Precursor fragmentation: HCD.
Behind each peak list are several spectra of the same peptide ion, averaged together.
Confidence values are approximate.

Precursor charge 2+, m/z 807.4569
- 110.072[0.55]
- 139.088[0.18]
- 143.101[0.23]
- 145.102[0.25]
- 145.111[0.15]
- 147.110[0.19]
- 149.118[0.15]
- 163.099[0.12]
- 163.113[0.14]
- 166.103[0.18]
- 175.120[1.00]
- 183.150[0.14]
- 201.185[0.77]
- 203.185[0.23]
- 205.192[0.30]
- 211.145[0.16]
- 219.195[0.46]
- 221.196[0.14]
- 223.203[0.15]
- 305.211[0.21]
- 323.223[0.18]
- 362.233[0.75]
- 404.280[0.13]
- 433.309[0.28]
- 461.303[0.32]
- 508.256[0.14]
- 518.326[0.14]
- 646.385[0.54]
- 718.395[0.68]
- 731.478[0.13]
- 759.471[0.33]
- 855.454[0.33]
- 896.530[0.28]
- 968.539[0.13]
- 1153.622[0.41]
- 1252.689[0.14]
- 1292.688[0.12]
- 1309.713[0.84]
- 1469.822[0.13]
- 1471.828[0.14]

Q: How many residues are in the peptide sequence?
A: A total of 12 residues.

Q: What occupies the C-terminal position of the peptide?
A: Arginine (R)

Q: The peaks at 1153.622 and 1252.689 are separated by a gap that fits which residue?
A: Measured gap 99.067 versus residue mass 99.068: a match to valine (V).

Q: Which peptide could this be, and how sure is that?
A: (itraq8)-GVGQIHPIFADR
Confidence: 0.99

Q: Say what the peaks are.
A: y1 = 175.120, b1 = 362.233, y6 = 718.395, imm(H) = 110.072, b4 = 646.385, y10 = 1153.622, b5 = 759.471, y7 = 855.454, b2 = 461.303, a2 = 433.309, b6 = 896.530, intact tag = 305.211, internal PI = 211.145, b3 = 518.326, y4 = 508.256, y11 = 1252.689, internal PI-28 = 183.150, a5 = 731.478, y8 = 968.539

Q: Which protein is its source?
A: 4-aminobutyrate aminotransferase GabT (gabT, P22256), residues 18 to 29.

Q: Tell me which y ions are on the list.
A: y1, y4, y6, y7, y8, y10 and y11.

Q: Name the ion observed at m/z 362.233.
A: The ion at m/z 362.233 is b1, corresponding to the first residue (G), charge 1+.